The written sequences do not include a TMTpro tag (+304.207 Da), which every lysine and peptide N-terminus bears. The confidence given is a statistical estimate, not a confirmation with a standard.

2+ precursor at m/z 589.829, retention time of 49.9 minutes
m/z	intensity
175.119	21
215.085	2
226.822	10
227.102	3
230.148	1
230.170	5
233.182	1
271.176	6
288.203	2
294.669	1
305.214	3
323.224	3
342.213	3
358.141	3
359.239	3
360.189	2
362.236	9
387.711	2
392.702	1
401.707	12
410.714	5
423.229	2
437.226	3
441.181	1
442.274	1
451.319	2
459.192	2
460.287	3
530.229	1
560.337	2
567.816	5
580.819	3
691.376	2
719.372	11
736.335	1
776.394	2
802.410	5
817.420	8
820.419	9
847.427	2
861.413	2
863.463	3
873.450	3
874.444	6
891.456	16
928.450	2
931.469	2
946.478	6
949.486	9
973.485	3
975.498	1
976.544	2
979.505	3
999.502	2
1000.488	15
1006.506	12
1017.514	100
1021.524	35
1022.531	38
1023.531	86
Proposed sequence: GPEMTALR (confident)
Chemical formula: C44[13C]7H88N12[15N]2O15S
Calculated monoisotopic mass: 1177.6450 Da
Share of listed intensity explained: 23%
Precursor neutral mass: 1177.643 Da
Stretches of unproven order: P2-M4
Ions assigned:
ion	m/z
y1	175.119
y2-NH3	271.176
y2	288.203
tag ion	305.214
y3-NH3	342.213
PEM internal	358.141
y3	359.239
b1	362.236
y4-H2O	442.274
PEMT internal	459.192
y4	460.287
PEMTA internal	530.229
a3	560.337
precursor-H2O++	580.819
a4	691.376
b4	719.372
b5-H2O	802.410
y7	817.420
b5	820.419
a6	863.463
b6-H2O	873.450
b6	891.456

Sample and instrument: For digestion, trypsin was used. For these measurements the instrument was Orbitrap Fusion Lumos.